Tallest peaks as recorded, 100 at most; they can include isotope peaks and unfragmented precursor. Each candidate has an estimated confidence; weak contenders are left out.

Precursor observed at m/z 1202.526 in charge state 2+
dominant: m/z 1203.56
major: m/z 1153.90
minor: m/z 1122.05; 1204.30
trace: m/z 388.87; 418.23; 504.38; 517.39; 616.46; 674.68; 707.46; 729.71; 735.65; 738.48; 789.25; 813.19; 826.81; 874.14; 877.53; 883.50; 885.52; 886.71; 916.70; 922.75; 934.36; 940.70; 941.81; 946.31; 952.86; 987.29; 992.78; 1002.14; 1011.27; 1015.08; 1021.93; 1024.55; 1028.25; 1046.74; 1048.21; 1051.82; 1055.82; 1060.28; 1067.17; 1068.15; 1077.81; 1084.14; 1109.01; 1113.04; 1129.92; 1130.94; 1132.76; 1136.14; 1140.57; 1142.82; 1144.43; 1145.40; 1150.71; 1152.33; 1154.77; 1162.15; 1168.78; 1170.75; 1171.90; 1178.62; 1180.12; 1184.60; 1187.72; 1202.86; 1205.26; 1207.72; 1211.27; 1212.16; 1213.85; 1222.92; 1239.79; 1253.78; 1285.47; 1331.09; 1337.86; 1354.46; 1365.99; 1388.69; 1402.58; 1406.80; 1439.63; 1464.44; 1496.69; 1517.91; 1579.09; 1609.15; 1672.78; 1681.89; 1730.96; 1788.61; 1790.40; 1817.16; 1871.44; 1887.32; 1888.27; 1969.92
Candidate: AVDAGM(ox)LDYDS(ph)DDNPIVVDKR
Probability: 0.99
From protein: DEAD-box ATP-dependent RNA helicase 24 (RH24, O22907)
Position in protein: 150-170
Protein's organism: Arabidopsis thaliana
Peak labels: 616.46 y5, 826.81 y7, 934.36 b9-H2O, 940.70 y8, 941.81 y8 M+1, 1011.27 y18-H3PO4^2, 1024.55 y17^2, 1055.82 y9, 1060.28 y18^2, 1153.90 precursor-H3PO4^2, 1170.75 y10, 1171.90 y10 M+1, 1239.79 y11-H3PO4, 1337.86 y11, 1464.44 b13, 1517.91 y13-H3PO4, 1730.96 y14

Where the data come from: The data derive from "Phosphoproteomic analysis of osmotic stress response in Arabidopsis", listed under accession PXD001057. The sample was sourced from Arabidopsis thaliana. Source instrument: LTQ Orbitrap. Fragment m/z values are accurate only to about 0.5.